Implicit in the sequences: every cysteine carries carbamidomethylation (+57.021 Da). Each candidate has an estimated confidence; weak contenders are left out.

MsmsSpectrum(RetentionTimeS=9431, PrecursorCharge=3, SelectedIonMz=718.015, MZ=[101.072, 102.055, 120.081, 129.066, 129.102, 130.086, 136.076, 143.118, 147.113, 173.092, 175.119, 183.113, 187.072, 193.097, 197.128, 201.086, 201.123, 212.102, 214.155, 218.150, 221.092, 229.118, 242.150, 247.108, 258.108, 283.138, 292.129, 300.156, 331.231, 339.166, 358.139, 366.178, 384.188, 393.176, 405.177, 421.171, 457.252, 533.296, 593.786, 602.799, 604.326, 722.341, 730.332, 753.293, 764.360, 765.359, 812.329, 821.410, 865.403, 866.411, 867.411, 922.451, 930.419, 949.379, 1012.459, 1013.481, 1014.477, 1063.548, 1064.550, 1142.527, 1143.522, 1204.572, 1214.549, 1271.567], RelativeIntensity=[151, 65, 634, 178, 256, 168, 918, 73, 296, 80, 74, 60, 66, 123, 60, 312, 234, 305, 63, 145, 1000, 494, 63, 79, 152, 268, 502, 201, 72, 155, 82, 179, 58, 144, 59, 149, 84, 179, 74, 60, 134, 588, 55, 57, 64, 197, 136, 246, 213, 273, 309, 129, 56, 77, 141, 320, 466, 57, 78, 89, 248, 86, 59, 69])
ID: QLNSTDAFAPNATVGTNSTSR
Estimated probability: 0.90
Formula: C88H142N28O35; Calculated monoisotopic mass: 2151.0192 Da; Intensity explained: 22%; Cleavages seen: 7 of 20; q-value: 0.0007; Protein: Uncharacterized protein (TRIADDRAFT_37214, B3RPD7); Measured neutral mass: 2151.023 Da; Residues whose order the peaks leave open: Q1-L2, N3-A7, F8-A9, P10-A12, G15-S20
Interpreted peaks: [(101.072, "a1"), (120.081, "F immonium"), (175.119, "y1"), (214.155, "a2"), (242.150, "b2"), (283.138, "int. APN"), (339.166, "b3-NH3"), (384.188, "int. PNAT"), (405.177, "int. DAFA"), (593.786, "y12-H2O^2+"), (602.799, "y12^2+"), (722.341, "y7"), (730.332, "b7"), (821.410, "y8"), (922.451, "y9"), (930.419, "b9-H2O")]
Looks chimeric with: YGAEFTCASDLAK (2+), giving y1 147.113, y2 218.150, b2 221.092, b3 292.129, y3 331.231, b4 421.171, y5 533.296, y6 604.326, y7 764.360, y8 865.403

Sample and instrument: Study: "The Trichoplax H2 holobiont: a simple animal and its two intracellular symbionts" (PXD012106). Species of origin: Trichoplax sp. H2. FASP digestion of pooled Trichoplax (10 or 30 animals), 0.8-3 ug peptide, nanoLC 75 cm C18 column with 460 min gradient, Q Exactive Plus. Recorded for this sample: material: whole animals. Protease: trypsin. Frag. method: HCD.